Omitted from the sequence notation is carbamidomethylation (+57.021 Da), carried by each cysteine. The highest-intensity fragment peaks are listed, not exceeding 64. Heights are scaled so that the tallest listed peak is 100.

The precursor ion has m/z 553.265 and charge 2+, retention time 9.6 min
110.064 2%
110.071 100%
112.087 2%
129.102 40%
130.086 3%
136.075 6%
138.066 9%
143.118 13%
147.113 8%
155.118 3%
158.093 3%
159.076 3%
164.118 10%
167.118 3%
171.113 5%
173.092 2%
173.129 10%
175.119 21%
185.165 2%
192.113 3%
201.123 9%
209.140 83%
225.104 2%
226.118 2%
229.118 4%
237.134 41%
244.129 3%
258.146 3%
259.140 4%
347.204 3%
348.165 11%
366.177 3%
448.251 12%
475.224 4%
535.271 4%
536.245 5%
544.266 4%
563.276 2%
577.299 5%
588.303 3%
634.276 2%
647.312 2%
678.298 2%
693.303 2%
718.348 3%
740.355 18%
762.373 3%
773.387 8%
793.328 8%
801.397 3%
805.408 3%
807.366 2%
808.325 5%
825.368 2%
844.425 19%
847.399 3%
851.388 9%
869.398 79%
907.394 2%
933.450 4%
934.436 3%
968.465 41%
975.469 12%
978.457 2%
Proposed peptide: HVEYETATR (confidence 0.99)
Modified residues: none | Chemical formula: C47H72N14O17 | Calculated mass: 1104.5200 Da | Intensity explained: 67% | Backbone bonds with an ion: 7 of 8 | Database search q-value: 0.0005 | Precursor neutral mass: 1104.515 Da | Termini: one end was not made by the enzyme
Explained peaks:
- y1 +R, 175.119
- y3 +AT, 347.204
- y4 +T, 448.251
- y5 +E, 577.299
- y6 +Y, 740.355
- y7 +E, 869.398
- y8 +V, 968.465
- b2 +HV, 237.134
- b3 +E, 366.177
- y1-NH3, 158.093
- y2-NH3, 259.140
- y7-H2O, 851.388
- b3-H2O, 348.165
- a2, 209.140
- p-H2O(2+), 544.266
- int(TA), 173.092
- int(VE-CO), 201.123
- int(VE), 229.118
- imm. H, 110.071
- imm. R-NH3, 112.087
- imm. Y, 136.075

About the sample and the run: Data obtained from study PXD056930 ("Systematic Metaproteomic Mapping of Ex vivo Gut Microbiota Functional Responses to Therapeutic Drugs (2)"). Ex vivo fecal microbiota cultured with drugs; proteins trypsin-digested; label-free nanoLC-MS/MS on C18 tip column, 1 h gradient, Orbitrap Exploris 480, DDA top-15 HCD. The sample: organism: human gut metagenome; material: feces (ex vivo cultured gut microbiota). Proteolysis was carried out with trypsin. Data were collected with HCD fragmentation on Orbitrap Exploris 480.